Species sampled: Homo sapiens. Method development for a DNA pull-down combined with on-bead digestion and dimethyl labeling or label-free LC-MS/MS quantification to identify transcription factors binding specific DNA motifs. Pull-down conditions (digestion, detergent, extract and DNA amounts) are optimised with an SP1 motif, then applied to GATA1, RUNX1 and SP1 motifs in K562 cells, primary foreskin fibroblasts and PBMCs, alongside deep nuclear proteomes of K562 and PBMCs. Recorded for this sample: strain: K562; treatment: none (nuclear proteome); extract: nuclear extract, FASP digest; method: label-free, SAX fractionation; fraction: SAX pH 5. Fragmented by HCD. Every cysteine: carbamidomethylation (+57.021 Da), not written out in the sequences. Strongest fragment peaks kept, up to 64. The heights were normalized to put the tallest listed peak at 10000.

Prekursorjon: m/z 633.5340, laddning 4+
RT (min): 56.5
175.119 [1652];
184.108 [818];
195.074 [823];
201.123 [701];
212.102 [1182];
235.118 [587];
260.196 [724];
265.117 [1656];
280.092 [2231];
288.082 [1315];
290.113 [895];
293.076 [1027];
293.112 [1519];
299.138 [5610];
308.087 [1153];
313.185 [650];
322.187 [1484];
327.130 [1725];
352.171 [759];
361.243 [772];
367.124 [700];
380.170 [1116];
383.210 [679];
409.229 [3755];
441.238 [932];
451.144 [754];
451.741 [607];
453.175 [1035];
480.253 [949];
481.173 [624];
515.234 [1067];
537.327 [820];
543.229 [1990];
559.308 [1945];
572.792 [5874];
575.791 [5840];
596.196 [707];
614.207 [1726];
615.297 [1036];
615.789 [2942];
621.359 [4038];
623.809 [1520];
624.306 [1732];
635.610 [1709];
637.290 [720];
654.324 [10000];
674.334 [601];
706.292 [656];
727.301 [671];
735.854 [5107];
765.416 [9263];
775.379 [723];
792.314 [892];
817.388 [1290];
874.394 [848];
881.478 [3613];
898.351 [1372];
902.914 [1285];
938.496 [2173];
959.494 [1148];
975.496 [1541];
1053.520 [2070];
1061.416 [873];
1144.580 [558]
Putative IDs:
  YYDGDIGNYYYGQGHPMKPHR | 99%
Elemental formula: C115H155N31O33S; Error: -2.2 ppm; Intensity explained: 51%; From protein: Histone deacetylase 2 (HDAC2, Q92769); Precursor neutral mass: 2530.107 Da; Order not fixed by the main ion series: D3-D5, G12-Q13, P16-M17, P19-H20
Peak annotations:
175.12 y1+
409.23 y3+
537.33 y4+
765.42 y6+
383.21 y6++
451.74 y7++
959.49 y8+
480.25 y8++
1144.58 y10+
572.79 y10++
654.32 y11++
735.85 y12++
817.39 y13++
874.39 y14++
902.91 y15++
327.13 b2+
614.21 b5+
727.30 b6+
898.35 b8+
1061.42 b9+
481.17 b4-H2O+
596.20 b5-H2O+
299.14 a2+
235.12 internal-HP
288.08 internal-DGD
451.14 internal-YDGD